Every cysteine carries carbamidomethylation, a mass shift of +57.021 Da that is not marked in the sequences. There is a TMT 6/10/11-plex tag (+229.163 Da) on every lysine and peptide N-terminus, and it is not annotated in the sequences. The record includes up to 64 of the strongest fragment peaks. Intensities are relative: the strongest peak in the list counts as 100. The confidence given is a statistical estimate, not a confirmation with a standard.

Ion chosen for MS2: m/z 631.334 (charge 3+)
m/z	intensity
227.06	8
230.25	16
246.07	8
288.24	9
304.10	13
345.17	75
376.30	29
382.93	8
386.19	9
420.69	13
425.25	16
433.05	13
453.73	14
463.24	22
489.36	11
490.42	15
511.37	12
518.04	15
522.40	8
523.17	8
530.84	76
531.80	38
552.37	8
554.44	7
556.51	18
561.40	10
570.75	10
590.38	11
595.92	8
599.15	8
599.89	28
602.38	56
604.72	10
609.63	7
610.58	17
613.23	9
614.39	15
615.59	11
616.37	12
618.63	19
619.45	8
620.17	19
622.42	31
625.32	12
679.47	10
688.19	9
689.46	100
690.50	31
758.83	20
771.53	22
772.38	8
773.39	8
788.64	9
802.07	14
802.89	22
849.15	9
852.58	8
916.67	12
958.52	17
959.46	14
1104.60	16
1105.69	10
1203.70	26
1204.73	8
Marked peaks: y1 376.30, y2 463.24, y4 689.46, y4^2+ 345.17, y5^2+ 425.25, y6^2+ 453.73, y7^2+ 518.04, y8^2+ 561.40, b5 771.53, b8^2+ 522.40, b9 1203.70, b9^2+ 602.38, b12^2+ 758.83, y8-NH3 1104.60, y8-H2O^2+ 552.37, y4 iso1 690.50, b5 iso1 772.38, y8-NH3 iso1 1105.69, b9 iso1 1204.73
Match: AIEDISQGCPESK (0.99)
Modified residues: only the fixed ones; Elemental formula: C74[13C]8H136N18[15N]2O28S; Calculated monoisotopic mass: 1890.9763 Da; Intensity explained: 43%; Bonds covered: 7 of 12; Protein match: Sprouty-related, EVH1 domain-containing protein 1 (SPRED1, Q7Z699); Protein positions: 119-131

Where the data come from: The sample was sourced from Homo sapiens. Proteolytic enzyme: trypsin. Acquisition details: instrument Orbitrap Fusion, fragmentation CID. The fragment scans are low resolution (about ±0.5 m/z).